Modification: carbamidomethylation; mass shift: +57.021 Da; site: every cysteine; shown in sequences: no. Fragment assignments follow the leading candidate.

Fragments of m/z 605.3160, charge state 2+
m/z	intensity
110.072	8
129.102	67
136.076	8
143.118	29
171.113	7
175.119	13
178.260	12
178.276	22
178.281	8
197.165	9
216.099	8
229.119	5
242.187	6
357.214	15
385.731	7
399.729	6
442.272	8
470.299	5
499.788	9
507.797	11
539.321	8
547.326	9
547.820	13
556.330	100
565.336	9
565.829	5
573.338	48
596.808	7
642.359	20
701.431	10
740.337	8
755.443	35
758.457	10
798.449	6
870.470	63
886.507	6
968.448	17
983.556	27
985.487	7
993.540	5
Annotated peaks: none
Peptide matches: none found
Neutral mass: 1208.617 Da

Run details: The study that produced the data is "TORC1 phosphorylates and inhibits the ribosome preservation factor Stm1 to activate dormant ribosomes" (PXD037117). Species listed for the study: Saccharomyces cerevisiae and Homo sapiens. Experimental condition: extract: phosphopeptides (Fe(III)-IMAC enrichment). The data come from Orbitrap Fusion Lumos.